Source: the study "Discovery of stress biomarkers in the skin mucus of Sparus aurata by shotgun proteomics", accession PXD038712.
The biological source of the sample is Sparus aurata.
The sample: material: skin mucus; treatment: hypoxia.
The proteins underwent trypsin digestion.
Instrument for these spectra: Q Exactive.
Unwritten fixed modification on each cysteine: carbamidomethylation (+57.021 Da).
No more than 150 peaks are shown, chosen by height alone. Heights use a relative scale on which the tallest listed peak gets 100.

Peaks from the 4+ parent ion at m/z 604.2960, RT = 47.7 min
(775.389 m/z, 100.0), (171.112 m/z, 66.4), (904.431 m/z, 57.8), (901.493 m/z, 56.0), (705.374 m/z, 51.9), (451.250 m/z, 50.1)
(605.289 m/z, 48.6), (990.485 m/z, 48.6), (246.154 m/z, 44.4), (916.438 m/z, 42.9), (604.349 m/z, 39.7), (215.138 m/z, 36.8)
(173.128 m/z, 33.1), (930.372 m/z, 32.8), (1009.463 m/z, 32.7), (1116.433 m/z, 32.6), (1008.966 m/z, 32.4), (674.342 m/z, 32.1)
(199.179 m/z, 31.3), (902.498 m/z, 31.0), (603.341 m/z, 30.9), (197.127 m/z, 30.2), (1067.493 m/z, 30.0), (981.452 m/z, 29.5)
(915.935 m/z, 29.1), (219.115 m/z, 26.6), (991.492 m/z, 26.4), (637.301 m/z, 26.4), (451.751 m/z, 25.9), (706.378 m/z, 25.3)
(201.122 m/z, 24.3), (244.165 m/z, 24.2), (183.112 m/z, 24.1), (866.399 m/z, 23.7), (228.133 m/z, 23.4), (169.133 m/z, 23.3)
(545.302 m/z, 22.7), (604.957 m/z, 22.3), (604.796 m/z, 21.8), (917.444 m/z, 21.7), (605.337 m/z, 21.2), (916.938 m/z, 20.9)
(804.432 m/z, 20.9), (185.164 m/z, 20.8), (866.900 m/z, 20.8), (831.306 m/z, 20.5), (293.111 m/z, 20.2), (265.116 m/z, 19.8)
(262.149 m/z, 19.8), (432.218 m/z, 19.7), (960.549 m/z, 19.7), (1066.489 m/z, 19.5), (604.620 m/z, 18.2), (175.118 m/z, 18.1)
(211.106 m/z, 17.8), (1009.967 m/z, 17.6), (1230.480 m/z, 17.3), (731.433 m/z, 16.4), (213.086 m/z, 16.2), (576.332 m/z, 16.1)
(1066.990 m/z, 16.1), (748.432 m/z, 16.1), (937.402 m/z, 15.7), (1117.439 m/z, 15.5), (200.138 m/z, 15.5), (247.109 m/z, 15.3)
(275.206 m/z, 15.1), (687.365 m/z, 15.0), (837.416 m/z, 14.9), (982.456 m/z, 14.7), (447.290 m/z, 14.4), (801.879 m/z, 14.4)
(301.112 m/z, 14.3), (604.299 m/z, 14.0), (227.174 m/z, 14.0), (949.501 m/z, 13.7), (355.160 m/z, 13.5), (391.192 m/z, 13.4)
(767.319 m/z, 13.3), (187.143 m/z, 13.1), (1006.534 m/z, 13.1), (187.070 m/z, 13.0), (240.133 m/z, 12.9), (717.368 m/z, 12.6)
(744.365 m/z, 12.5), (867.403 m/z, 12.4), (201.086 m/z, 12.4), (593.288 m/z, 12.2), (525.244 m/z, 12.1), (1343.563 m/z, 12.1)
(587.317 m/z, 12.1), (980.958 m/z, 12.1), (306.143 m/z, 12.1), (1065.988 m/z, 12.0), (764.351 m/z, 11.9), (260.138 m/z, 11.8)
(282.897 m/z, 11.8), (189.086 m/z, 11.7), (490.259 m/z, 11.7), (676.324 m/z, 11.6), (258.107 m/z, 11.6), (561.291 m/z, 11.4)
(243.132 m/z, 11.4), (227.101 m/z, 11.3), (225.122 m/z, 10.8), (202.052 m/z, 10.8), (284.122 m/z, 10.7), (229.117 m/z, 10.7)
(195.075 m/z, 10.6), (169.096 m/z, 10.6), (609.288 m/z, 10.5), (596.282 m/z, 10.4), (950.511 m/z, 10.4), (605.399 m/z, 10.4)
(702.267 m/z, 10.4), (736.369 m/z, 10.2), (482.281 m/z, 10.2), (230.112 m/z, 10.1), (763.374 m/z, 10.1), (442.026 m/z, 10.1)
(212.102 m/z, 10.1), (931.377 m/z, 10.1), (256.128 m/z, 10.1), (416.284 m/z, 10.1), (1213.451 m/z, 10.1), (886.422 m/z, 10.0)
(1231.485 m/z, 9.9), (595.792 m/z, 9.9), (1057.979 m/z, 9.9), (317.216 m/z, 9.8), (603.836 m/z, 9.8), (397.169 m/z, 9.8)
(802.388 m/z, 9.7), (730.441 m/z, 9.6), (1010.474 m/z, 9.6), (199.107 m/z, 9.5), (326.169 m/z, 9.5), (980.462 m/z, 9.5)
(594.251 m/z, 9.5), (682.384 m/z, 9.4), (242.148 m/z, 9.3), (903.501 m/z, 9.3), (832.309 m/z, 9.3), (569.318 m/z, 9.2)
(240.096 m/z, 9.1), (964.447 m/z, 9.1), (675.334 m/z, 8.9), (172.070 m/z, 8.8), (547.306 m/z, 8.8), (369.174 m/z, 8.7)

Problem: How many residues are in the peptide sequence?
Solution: Its length is 22 residues.

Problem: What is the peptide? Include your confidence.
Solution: AVLNGEVEDRDEADPVEETAKK
ID confidence: 99%

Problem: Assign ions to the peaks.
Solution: 275.21 (y2+); 447.29 (y4+); 576.33 (y5+); 705.37 (y6+); 901.49 (y8+); 451.25 (y8++); 744.37 (y13++); 801.88 (y14++); 866.40 (y15++); 915.94 (y16++); 980.46 (y17++); 1008.97 (y18++); 1065.99 (y19++); 171.11 (b2+); 687.37 (y6-H2O+); 284.12 (internal-ADP); 301.11 (internal-NGE); 326.17 (internal-PVE); 451.75 (y8++ M+1); 706.38 (y6+ M+1); 802.39 (y14++ M+1); 866.90 (y15++ M+1); 867.40 (y15++ M+2); 902.50 (y8+ M+1); 903.50 (y8+ M+2); 916.44 (y16++ M+1); 916.94 (y16++ M+2); 917.44 (y16++ M+3); 980.96 (y17++ M+1); 1009.46 (y18++ M+1); 1009.97 (y18++ M+2); 1010.47 (y18++ M+3); 1066.49 (y19++ M+1); 1066.99 (y19++ M+2); 1067.49 (y19++ M+3)

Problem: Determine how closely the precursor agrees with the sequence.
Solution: The computed m/z is 604.2975; the error is therefore -2.5 ppm.